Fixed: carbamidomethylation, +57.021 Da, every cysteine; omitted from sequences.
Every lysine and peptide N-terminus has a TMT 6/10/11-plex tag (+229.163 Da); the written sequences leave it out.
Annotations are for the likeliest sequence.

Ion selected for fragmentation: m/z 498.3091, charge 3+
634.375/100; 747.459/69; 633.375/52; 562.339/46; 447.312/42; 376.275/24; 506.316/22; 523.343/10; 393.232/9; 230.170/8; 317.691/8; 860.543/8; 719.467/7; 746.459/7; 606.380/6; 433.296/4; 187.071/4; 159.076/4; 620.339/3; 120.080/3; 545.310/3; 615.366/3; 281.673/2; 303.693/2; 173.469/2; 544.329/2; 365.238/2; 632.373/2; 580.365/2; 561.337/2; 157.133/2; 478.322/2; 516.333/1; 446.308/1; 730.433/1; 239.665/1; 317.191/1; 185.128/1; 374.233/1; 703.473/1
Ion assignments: {"376.275": "y1 +K", "447.312": "y2 +A", "562.339": "y3 +N[+0.9840]", "281.673": "y3^2", "633.375": "y4 +A", "317.191": "y4^2", "746.459": "y5 +L", "393.232": "b1 +Y", "506.316": "b2 +L", "634.375": "b3 +Q", "747.459": "b4 +L", "860.543": "b5 +L", "544.329": "y3-H2O", "545.310": "y3-NH3", "615.366": "y4-H2O", "730.433": "b4-NH3", "365.238": "a1", "478.322": "a2", "606.380": "a3", "719.467": "a4", "157.133": "internal LA-CO", "159.076": "internal AN[+0.9840]-CO", "185.128": "internal LA", "187.071": "internal AN[+0.9840]", "230.170": "whole tag"}
Leading candidate: YLQLLAN[+0.9840]AK (prob. 99%)
Modified residues: deamidation on N7
Molecular formula: C64[13C]8H119N13[15N]2O18
Calculated monoisotopic mass: 1491.9067 Da
Precursor mass error: -0.8 ppm
Intensity explained: 90%
Bonds covered: 8 of 8
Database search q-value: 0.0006
Protein: Uncharacterized protein (CTHT_0060200, G0SEZ1)
Organism: Chaetomium thermophilum
Precursor neutral mass: 1491.905 Da

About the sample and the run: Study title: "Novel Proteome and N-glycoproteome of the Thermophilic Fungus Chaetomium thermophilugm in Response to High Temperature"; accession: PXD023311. Sampled organism(s): Thermochaetoides thermophila. Sample details: strain: CGMCC 3.17990; material: mycelium; medium: CCM medium; time: 3 days growth; temperature: 30, 50 and 55 °C mixed in one TMT set; fraction: 16. Protease used: trypsin. The instrument was Q Exactive Plus, and the fragmentation method was HCD.